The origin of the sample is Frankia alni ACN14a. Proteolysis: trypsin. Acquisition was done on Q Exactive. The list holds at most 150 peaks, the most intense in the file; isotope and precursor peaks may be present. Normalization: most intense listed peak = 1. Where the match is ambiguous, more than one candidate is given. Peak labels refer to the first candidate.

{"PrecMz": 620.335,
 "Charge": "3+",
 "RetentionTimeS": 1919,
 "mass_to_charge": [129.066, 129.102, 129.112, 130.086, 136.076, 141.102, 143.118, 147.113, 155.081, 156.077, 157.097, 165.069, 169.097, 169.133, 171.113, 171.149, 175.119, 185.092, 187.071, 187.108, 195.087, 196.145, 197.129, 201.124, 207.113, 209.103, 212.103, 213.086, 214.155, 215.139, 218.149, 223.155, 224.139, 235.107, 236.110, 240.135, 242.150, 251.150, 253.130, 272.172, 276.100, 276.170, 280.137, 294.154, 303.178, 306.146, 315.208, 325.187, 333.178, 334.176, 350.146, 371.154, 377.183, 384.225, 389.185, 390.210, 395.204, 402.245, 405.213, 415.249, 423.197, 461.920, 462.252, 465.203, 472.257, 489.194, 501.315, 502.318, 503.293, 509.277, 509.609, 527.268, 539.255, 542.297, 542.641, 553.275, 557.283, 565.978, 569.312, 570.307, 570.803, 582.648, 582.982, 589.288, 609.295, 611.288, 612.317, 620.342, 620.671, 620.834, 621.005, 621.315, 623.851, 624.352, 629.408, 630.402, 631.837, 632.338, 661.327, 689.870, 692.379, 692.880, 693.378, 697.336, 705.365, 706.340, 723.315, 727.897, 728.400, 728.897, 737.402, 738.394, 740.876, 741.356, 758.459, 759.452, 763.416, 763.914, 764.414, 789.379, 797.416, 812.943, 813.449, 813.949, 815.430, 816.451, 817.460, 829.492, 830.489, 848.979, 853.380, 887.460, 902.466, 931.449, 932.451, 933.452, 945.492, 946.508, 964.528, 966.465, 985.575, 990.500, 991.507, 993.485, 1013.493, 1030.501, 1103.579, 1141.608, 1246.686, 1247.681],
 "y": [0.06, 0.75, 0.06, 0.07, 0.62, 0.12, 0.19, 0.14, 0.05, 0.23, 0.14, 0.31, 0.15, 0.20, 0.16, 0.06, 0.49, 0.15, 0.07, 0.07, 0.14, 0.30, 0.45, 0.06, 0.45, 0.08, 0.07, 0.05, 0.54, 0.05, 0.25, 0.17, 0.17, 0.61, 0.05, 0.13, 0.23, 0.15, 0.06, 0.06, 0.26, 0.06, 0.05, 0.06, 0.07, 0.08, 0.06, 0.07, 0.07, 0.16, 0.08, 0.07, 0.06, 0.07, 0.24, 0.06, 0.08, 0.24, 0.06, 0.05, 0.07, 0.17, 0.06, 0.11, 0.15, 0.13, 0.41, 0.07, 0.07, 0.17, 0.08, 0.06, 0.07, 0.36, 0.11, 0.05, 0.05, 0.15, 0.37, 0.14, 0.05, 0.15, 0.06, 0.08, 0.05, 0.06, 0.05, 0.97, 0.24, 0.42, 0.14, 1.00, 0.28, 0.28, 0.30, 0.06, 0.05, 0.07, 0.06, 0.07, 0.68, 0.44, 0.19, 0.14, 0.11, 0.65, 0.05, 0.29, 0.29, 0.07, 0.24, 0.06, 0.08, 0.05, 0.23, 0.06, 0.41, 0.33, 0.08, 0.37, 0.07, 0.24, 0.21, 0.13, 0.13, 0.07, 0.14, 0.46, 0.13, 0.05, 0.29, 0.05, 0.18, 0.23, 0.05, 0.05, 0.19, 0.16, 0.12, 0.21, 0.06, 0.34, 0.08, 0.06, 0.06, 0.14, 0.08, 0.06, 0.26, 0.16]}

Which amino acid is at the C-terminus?
Residue: arginine (R).

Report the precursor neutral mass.
(m/z − 1.00728) × 3 = 1857.983 Da.

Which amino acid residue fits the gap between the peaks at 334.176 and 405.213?
The spacing comes out at 71.037. That corresponds to alanine (A), residue mass 71.037.

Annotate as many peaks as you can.
175.12 y1 | 303.18 y2 | 402.25 y3 | 501.32 y4 | 629.41 y5 | 315.21 y5++ | 758.46 y6 | 829.49 y7 | 415.25 y7++ | 985.58 y9 | 1246.69 y12 | 623.85 y12++ | 692.38 y13++ | 727.90 y14++ | 763.42 y15++ | 509.28 y15+++ | 812.94 y16++ | 565.98 y17+++ | 235.11 b2 | 334.18 b3 | 405.21 b4 | 931.45 b10 | 1030.50 b11 | 207.11 a2 | 242.15 internal AVA | 129.11 imm. R | 136.08 imm. Y | 236.11 b2 isotope | 502.32 y4 isotope | 509.61 y15+++ isotope | 624.35 y12++ isotope | 692.88 y13++ isotope | 693.38 y13++ 2nd isotope | 728.40 y14++ isotope | 728.90 y14++ 2nd isotope | 763.91 y15++ isotope | 764.41 y15++ 2nd isotope | 813.45 y16++ isotope | 813.95 y16++ 2nd isotope | 830.49 y7 isotope | 932.45 b10 isotope | 933.45 b10 2nd isotope | 1247.68 y12 isotope

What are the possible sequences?
YAVAAHGGFGVAEKVVQR
Match confidence: 99%
Likely interfering peptide: M(+15.99)QIM(+15.99)PFEDAK (2+), giving 147.11 y1 | 218.15 y2 | 276.10 b2 | 333.18 y3 | 389.19 b3 | 706.34 y6 | 853.38 y7 | 966.47 y8